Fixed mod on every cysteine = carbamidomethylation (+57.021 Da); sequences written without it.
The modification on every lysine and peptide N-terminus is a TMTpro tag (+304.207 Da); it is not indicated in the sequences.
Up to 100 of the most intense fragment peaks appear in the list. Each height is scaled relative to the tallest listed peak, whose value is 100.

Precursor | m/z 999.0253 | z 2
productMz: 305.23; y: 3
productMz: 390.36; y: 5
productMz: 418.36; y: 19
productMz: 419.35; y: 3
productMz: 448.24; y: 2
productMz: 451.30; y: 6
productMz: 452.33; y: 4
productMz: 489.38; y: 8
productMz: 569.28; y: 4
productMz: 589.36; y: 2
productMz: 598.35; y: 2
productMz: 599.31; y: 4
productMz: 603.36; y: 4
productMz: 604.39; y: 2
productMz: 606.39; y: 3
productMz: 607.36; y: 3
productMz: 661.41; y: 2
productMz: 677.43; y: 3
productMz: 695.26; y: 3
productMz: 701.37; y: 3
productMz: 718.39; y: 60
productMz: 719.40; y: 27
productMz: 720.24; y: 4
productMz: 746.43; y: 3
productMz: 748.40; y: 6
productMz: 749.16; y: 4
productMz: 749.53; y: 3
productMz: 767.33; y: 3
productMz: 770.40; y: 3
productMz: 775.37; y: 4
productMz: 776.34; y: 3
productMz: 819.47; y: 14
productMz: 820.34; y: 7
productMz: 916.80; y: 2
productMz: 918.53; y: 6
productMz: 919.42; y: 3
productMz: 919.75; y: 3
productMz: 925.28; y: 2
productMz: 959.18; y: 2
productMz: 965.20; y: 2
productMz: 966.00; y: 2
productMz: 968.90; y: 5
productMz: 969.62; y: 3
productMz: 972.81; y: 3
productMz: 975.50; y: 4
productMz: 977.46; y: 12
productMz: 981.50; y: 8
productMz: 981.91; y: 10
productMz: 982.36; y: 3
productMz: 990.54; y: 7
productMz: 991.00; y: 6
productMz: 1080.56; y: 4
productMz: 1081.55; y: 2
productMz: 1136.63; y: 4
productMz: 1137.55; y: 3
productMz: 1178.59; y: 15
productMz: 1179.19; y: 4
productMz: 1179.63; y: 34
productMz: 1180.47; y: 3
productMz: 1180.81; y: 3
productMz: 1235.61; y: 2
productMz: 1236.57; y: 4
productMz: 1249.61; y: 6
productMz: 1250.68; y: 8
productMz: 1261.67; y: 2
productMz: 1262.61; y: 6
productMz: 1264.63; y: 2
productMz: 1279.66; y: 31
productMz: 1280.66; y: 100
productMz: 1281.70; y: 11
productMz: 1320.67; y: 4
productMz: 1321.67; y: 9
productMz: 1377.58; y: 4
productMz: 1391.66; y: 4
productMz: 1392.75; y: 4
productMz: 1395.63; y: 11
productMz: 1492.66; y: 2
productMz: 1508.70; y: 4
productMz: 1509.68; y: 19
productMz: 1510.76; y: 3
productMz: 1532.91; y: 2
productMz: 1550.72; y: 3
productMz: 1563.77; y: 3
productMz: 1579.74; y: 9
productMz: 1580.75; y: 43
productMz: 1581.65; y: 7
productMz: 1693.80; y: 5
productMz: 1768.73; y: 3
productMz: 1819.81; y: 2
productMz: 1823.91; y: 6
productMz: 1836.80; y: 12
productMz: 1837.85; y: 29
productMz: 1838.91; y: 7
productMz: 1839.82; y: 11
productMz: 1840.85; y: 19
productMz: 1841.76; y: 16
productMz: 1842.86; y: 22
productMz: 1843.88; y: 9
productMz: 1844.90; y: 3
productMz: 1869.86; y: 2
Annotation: a1 at 390.36; b1 at 418.36; b1 isotope at 419.35; y3 at 448.24; b2 at 489.38; y5-NH3 at 589.36; b3 at 603.36; b3 isotope at 604.39; y5 at 606.39; y6 at 677.43; b4-NH3 at 701.37; b4 at 718.39; b4 isotope at 719.40; y7 at 748.40; b5 at 819.47; b5 isotope at 820.34; y9 at 918.53; y9 isotope at 919.42; b8 at 1136.63; b8 isotope at 1137.55; y11 at 1178.59; b9 at 1249.61; y12-H2O at 1261.67; y12-NH3 at 1262.61; y12 at 1279.66; b10 at 1320.67; y13-NH3 at 1377.58; y14 at 1508.70; y15 at 1579.74
Peptide matches:
1) LANDTPYGLAASAWSR 0.99
Elemental formula: C83[13C]7H138N22[15N]2O27 | Calculated monoisotopic mass: 1996.0339 Da | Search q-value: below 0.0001 | Order taken from the database: P6-Y7, S12-A13, W14-R16

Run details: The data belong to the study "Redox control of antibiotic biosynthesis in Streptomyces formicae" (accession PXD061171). Species sampled: Streptomyces formicae. Sample conditions: material: whole-cell biomass; medium: SFM agar; time: 5 days growth. The protease used was trypsin. Mass spectrometer Orbitrap Eclipse, fragmentation CID. Expect fragment mass errors of up to 0.5 m/z.